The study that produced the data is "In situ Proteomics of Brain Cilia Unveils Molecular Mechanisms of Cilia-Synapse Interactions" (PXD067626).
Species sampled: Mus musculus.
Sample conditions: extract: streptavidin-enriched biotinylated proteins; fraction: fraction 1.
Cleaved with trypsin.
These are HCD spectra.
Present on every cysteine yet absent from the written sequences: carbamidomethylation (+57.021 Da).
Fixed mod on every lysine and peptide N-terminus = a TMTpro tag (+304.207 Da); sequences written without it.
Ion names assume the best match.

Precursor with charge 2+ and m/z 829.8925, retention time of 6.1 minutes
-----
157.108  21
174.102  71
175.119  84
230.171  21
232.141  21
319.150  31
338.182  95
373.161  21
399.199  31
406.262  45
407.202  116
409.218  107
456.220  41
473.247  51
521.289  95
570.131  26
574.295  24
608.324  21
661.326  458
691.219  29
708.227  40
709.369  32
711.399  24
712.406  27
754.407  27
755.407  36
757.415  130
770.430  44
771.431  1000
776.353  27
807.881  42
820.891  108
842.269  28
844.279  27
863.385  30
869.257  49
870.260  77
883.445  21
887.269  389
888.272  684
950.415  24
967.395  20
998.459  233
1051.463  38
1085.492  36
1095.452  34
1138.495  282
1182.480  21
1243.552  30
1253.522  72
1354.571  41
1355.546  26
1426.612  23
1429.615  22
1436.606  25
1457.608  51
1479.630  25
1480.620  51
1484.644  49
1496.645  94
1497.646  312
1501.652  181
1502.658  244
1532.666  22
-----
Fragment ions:
175.12 y(1)
232.14 y(2)
473.25 y(5)
574.30 y(6)
661.33 y(7)
776.35 y(8)
863.39 y(9)
950.42 y(10)
1051.46 y(11)
1138.50 y(12)
1253.52 y(13)
406.26 b(1)
521.29 b(2)
608.32 b(3)
709.37 b(4)
998.46 b(7)
1085.49 b(8)
1243.55 b(10)
157.11 y(1)-H2O
399.20 y(4)-NH3
456.22 y(5)-NH3
820.89 precursor-H2O++
Rank 1: TDSTSSN[Deamidated]STGPSGR
Conf.: 99%
Error: -0.7 ppm
Bond coverage: 12 of 13
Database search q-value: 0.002
Precursor neutral mass: 1657.770 Da
Residues the ladder does not order: P11-S12